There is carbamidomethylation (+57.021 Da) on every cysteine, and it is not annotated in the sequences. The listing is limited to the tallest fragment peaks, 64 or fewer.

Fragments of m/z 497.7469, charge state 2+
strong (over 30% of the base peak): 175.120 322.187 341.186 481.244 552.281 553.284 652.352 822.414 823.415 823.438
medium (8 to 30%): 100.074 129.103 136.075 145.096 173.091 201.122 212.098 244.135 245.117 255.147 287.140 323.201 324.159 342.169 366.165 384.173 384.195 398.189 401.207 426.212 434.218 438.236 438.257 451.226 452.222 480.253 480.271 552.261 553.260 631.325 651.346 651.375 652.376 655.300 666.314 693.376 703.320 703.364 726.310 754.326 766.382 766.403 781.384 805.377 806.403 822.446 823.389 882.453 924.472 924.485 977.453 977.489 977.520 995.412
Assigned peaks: y1 +R (175.12), y2 +F (322.19), y3 +E (451.23), y4 +T (552.28), y5 +V (651.35), y7 +GN (822.41), b2 +AT (173.09), y7-NH3 (805.38), b7-H2O (655.30), a2 (145.10)
Top candidate: ATGNVTEFR (90%)
Modifications: none
Molecular formula: C42H67N13O15
Monoisotopic mass: 993.4880 Da
Error: -8.8 ppm
Explained intensity: 21%
Bond coverage: 6 of 8
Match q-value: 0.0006
Order taken from the database: A1-T2, G3-N4

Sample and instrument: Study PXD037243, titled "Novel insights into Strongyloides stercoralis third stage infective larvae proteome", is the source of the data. The origin of the sample is Strongyloides stercoralis. The study characterises the proteome of Strongyloides stercoralis infective third-stage larvae (iL3) cultured from the stool of an infected person. Identified proteins were annotated by GO and InterPro terms and screened for low homology and predicted B-cell epitopes to propose serodiagnostic candidates. There is no comparison between conditions. Protease for the digest: trypsin. Instrument of acquisition: TripleTOF 5600.